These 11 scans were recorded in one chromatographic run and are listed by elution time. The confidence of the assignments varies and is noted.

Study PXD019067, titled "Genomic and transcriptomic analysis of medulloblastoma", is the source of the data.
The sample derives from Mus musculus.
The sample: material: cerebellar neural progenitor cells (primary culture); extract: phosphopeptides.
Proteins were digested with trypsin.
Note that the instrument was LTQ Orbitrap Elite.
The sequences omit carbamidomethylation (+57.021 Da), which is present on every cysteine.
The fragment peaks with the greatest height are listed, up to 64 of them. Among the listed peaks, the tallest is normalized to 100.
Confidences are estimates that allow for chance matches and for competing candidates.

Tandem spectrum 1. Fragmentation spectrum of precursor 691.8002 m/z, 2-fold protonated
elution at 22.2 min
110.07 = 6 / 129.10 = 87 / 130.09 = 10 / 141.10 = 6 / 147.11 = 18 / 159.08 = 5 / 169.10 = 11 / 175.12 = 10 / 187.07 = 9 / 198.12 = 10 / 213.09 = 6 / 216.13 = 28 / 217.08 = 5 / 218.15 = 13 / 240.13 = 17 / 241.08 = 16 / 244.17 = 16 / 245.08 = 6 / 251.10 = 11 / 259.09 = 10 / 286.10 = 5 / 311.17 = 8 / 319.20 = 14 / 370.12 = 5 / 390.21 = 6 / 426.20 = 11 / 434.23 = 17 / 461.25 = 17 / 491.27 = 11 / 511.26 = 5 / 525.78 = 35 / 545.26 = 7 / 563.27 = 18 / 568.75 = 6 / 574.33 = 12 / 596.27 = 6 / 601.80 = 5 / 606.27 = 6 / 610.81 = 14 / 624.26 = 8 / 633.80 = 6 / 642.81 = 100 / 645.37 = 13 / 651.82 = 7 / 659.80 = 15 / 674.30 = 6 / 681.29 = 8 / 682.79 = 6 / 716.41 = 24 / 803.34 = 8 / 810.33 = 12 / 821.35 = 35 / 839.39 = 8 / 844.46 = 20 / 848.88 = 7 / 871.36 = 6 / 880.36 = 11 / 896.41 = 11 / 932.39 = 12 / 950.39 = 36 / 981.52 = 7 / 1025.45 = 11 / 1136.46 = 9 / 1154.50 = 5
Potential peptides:
1. SM(+15.99)S(+79.97)HQAAIASQR (confidence 65%)
2. S(+79.97)M(+15.99)SHQAAIASQR (confidence 35%)
The peaks do not settle the modification site.
Ion assignments, taking the likeliest candidate: [(175.12, "y1"), (390.21, "y3"), (461.25, "y4"), (574.33, "y5"), (645.37, "y6"), (716.41, "y7"), (844.46, "y8"), (981.52, "y9"), (491.27, "y9++"), (525.78, "y10-H3PO4++"), (642.81, "parent-H3PO4++"), (659.80, "parent-CH4SO++"), (682.79, "parent-H2O++"), (110.07, "imm(H)")]

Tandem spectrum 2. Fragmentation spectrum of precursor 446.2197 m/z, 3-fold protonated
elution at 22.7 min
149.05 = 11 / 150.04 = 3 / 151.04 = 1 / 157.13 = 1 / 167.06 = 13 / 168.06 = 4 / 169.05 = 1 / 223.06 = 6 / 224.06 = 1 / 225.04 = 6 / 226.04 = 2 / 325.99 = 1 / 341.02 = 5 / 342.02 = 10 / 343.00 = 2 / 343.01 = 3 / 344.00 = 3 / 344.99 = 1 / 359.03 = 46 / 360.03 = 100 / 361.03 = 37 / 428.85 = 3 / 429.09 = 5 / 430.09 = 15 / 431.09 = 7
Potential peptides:
1. AIPEQHS(+79.97)PHLK (confidence 60%)
Ion assignments: [(157.13, "a2")]

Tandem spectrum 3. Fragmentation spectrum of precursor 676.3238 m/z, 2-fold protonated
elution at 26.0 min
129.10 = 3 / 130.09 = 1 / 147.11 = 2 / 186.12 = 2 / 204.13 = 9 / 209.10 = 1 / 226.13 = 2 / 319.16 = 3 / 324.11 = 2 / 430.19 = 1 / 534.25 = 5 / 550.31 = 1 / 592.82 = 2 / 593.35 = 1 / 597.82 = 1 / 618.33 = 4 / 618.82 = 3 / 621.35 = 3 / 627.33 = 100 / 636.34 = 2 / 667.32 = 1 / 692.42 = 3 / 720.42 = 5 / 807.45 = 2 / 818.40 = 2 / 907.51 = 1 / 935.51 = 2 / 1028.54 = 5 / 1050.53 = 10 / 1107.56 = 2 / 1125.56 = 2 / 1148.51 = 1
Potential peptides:
1. S(+79.97)RPLNAVSQDGK (confidence 99%)
Precursor error: +2.8 ppm
Ion assignments: [(147.11, "y1"), (204.13, "y2"), (319.16, "y3"), (1028.54, "y10"), (592.82, "y11++"), (324.11, "b2"), (818.40, "b7"), (1148.51, "b10"), (129.10, "y1-H2O"), (130.09, "y1-NH3"), (186.12, "y2-H2O"), (430.19, "y4-NH3"), (226.13, "b2-H3PO4"), (550.31, "b5-H3PO4"), (621.35, "b6-H3PO4"), (720.42, "b7-H3PO4"), (807.45, "b8-H3PO4"), (935.51, "b9-H3PO4"), (1050.53, "b10-H3PO4"), (1107.56, "b11-H3PO4"), (627.33, "parent-H3PO4++"), (667.32, "parent-H2O++")]

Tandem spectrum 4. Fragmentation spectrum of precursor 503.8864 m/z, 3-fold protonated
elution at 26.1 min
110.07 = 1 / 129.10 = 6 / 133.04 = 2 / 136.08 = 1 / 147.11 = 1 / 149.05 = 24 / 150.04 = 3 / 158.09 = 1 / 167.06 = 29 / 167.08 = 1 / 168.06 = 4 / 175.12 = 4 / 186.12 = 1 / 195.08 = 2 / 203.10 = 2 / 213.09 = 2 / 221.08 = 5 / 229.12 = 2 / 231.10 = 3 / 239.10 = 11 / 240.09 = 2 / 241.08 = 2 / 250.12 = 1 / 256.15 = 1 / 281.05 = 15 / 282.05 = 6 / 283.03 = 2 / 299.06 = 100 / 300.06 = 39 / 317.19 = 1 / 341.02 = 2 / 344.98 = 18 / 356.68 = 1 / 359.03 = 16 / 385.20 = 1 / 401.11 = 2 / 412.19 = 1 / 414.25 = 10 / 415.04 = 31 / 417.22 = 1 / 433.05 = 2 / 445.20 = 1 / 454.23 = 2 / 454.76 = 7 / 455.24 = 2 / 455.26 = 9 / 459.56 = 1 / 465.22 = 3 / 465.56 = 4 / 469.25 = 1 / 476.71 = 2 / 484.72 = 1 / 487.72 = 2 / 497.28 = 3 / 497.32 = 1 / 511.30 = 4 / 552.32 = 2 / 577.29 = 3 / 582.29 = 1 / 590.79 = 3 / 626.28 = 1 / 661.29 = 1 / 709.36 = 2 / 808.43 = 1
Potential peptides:
1. EECGKVES(+79.97)PPAAR (confidence 90%)
Precursor error: +2.9 ppm
Ion assignments: [(175.12, "y1"), (317.19, "y3"), (414.25, "y4"), (511.30, "y5"), (256.15, "y5++"), (626.28, "y11++"), (158.09, "y1-NH3"), (709.36, "y7-H3PO4"), (808.43, "y8-H3PO4"), (497.28, "y10-H3PO4++"), (577.29, "y11-H3PO4++"), (241.08, "b2-H2O"), (401.11, "b3-H2O"), (231.10, "a2"), (133.04, "imm(C(cam))")]

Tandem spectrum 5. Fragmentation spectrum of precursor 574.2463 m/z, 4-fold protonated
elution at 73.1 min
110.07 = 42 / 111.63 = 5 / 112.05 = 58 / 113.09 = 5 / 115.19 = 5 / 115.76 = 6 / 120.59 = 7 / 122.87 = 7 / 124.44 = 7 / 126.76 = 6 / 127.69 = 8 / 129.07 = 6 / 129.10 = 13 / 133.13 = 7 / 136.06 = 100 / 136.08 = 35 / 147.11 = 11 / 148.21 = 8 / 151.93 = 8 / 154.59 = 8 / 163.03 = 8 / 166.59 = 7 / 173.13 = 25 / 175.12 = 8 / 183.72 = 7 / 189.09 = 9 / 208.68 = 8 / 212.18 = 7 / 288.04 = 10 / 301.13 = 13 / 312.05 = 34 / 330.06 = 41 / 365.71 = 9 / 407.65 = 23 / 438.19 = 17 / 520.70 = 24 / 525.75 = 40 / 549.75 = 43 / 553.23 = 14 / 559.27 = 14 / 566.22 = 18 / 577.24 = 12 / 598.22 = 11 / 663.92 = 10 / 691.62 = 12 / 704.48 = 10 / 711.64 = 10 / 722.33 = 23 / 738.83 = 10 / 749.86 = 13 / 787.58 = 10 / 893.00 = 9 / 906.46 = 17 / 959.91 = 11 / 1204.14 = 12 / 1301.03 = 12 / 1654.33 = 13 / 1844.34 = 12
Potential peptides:
1. YHHCTDEPLHAIYDS(+79.97)VEK (confidence 99%)
Precursor error: +2.2 ppm
Ion assignments: [(147.11, "y1"), (301.13, "b2"), (438.19, "b3"), (598.22, "b4"), (407.65, "b6++"), (520.70, "b8++"), (577.24, "b9++"), (129.10, "y1-H2O"), (559.27, "y5-H3PO4"), (722.33, "y6-H3PO4"), (906.46, "y8-H3PO4"), (549.75, "parent-H3PO4++++"), (110.07, "imm(H)"), (136.08, "imm(Y)")]

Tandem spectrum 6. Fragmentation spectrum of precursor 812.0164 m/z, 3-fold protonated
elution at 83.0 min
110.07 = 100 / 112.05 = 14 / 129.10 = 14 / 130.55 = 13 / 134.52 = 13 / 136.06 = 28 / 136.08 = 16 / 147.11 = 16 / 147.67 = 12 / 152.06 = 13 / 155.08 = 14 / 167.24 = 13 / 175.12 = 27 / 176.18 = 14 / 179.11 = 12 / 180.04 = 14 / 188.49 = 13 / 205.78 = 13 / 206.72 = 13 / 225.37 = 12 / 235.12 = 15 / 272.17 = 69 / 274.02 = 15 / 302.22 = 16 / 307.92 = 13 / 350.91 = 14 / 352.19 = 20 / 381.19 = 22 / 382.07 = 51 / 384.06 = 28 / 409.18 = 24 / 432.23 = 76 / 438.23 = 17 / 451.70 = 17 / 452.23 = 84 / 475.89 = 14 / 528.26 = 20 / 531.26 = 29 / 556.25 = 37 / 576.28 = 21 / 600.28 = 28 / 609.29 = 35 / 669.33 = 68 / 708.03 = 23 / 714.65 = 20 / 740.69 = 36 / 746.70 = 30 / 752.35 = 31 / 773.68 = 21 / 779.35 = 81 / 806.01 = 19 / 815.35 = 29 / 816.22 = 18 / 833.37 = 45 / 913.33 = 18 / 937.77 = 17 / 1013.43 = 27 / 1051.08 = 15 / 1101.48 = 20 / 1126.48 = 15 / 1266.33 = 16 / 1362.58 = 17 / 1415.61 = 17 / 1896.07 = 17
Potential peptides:
1. DGVHFLPHASSSAQS(+79.97)PCGSPGMK (confidence 98%)
Precursor error: +1.3 ppm
Ion assignments: [(147.11, "y1"), (432.23, "y4"), (576.28, "y6"), (833.37, "y8"), (1013.43, "y19++"), (773.68, "y22+++"), (409.18, "b4"), (556.25, "b5"), (669.33, "b6"), (452.23, "b8++"), (531.26, "b10++"), (129.10, "y1-H2O"), (815.35, "y8-H2O"), (451.70, "y9-H3PO4++"), (1101.48, "y11-H3PO4"), (1362.58, "y14-H3PO4"), (609.29, "b12-H2O++"), (752.35, "b15-H3PO4++"), (381.19, "a4"), (528.26, "a5"), (779.35, "parent-H3PO4+++"), (806.01, "parent-H2O+++"), (155.08, "internal PG"), (235.12, "internal PH"), (110.07, "imm(H)")]

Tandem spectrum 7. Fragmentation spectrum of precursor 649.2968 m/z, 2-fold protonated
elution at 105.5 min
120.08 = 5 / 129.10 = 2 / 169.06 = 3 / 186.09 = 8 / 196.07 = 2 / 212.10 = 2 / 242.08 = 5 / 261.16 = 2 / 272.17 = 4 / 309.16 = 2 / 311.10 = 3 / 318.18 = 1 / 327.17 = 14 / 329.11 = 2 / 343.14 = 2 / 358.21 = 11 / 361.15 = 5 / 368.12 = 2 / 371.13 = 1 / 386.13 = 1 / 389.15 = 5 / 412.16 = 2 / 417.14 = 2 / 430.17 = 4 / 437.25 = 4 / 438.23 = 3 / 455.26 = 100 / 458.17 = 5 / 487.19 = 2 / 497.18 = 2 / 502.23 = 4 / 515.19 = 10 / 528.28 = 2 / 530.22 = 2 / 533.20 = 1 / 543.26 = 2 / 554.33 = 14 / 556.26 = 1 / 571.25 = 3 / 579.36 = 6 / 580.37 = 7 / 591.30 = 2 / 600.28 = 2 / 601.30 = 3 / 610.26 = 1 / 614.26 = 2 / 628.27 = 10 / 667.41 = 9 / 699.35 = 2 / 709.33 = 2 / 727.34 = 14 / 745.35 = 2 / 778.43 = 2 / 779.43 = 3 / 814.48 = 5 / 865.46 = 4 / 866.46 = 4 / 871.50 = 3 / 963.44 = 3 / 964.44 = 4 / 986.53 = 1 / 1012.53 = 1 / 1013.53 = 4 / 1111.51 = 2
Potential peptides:
1. GSS(+79.97)DGFIVPPNK (confidence 95%)
Precursor error: +3.0 ppm
Ion assignments: [(261.16, "y2"), (358.21, "y3"), (455.26, "y4"), (554.33, "y5"), (667.41, "y6"), (814.48, "y7"), (871.50, "y8"), (986.53, "y9"), (129.10, "y1-H2O"), (437.25, "y4-H2O"), (438.23, "y4-NH3"), (528.28, "y10-H3PO4++"), (329.11, "b4-H3PO4"), (386.13, "b5-H3PO4"), (533.20, "b6-H3PO4"), (745.35, "b8-H3PO4"), (212.10, "internal PN"), (309.16, "internal PPN"), (318.18, "internal GFI"), (120.08, "imm(F)")]

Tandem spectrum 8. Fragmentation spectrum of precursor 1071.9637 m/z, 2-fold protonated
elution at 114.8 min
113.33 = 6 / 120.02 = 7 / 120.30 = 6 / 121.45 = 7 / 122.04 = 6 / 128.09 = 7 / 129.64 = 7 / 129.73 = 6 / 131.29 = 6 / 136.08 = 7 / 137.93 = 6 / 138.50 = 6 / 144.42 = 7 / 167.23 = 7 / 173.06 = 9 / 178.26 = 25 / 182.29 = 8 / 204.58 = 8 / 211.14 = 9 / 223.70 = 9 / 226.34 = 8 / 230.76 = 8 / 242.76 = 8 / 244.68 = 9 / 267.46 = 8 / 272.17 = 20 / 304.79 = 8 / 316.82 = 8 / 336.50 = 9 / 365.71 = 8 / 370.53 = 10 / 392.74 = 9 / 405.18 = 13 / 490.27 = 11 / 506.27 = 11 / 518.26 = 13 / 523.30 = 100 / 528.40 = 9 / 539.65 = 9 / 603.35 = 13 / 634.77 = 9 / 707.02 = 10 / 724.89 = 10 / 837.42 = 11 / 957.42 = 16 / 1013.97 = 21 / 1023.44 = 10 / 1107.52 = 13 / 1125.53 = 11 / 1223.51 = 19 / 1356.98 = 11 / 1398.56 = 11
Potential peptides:
1. LPSYGLCESGNTSSS(+79.97)PPGPR (confidence 55%)
2. LPSYGLCESGNTS(+79.97)SSPPGPR (confidence 15%)
3. LPSYGLCESGNT(+79.97)SSSPPGPR (confidence 5%)
4. LPSYGLCESGNTSS(+79.97)SPPGPR (confidence 5%)
The peaks do not settle the modification site.
Ion assignments, taking the likeliest candidate: [(272.17, "y2"), (523.30, "y5"), (1223.51, "y12"), (211.14, "b2"), (518.26, "b5"), (506.27, "y5-NH3"), (1125.53, "y12-H3PO4"), (490.27, "a5"), (405.18, "internal PSYG"), (136.08, "imm(Y)")]

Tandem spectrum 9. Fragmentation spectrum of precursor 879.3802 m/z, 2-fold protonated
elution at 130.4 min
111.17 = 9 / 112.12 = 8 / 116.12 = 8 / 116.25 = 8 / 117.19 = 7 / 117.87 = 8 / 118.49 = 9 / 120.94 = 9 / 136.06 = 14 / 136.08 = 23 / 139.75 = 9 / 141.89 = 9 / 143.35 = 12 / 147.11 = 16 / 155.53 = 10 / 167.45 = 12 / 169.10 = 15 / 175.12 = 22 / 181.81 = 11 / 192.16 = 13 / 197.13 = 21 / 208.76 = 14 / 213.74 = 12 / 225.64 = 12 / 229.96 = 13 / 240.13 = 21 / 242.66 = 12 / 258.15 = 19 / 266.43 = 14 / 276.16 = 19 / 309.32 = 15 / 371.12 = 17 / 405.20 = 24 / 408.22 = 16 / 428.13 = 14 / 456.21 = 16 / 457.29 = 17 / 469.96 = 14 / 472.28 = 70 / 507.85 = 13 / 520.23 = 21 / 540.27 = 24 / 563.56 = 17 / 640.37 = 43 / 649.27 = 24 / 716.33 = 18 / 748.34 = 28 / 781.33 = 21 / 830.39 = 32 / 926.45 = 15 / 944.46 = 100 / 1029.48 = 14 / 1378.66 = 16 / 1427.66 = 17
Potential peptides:
1. YPSGS(+79.97)EIPVVEDEEK (confidence 50%)
2. YPS(+79.97)GSEIPVVEDEEK (confidence 45%)
The peaks do not settle the modification site.
Ion assignments, taking the likeliest candidate: [(147.11, "y1"), (276.16, "y2"), (405.20, "y3"), (520.23, "y4"), (649.27, "y5"), (748.34, "y6"), (944.46, "y8"), (258.15, "y2-H2O"), (926.45, "y8-H2O"), (716.33, "b7-H3PO4"), (830.39, "parent-H3PO4++"), (540.27, "internal PVVED"), (136.08, "imm(Y)")]

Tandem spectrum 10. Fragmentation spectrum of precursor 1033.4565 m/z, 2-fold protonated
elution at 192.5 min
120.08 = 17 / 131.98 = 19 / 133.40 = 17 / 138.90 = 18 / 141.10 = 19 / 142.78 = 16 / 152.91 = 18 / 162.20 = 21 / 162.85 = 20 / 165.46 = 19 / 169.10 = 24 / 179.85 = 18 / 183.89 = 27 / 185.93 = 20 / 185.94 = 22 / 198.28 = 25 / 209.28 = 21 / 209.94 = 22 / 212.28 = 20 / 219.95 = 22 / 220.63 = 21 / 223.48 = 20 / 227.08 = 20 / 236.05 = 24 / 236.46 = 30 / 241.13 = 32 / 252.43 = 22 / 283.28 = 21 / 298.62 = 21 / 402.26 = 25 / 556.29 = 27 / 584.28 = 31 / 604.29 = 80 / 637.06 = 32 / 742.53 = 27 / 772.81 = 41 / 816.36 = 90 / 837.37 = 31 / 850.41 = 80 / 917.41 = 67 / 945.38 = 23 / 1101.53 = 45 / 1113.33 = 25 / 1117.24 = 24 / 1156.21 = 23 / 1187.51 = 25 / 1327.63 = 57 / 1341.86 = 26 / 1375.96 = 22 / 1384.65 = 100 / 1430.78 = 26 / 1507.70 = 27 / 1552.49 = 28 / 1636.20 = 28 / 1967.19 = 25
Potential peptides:
1. AGS(+79.97)APAFGPEALTPDWENR (confidence 90%)
Precursor error: +2.0 ppm
Ion assignments: [(604.29, "y4"), (816.36, "y6"), (917.41, "y7"), (1101.53, "y9"), (1327.63, "y11"), (1384.65, "y12"), (850.41, "y15++"), (584.28, "b7-H3PO4"), (120.08, "imm(F)")]

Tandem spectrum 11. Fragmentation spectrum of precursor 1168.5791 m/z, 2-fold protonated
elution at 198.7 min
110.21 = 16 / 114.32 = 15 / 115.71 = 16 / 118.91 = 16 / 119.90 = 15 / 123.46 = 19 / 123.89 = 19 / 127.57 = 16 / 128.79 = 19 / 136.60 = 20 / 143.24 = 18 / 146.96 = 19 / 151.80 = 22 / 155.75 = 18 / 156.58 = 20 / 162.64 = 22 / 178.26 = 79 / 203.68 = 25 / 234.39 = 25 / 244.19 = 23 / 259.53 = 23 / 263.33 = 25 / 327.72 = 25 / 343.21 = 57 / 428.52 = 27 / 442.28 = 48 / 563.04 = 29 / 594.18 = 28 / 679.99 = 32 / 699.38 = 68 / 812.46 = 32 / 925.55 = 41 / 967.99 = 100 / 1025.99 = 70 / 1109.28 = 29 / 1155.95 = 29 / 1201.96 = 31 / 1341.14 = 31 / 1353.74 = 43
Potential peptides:
1. TALPTSGS(+79.97)STGELELLAGEVPAR (confidence 30%)
2. TALPTS(+79.97)GSSTGELELLAGEVPAR (confidence 20%)
3. TALPTSGSS(+79.97)TGELELLAGEVPAR (confidence 15%)
4. TALPT(+79.97)SGSSTGELELLAGEVPAR (confidence 10%)
The peaks do not settle the modification site.
Ion assignments, taking the likeliest candidate: [(343.21, "y3"), (442.28, "y4"), (699.38, "y7"), (812.46, "y8"), (925.55, "y9"), (1353.74, "y13"), (1025.99, "y20++")]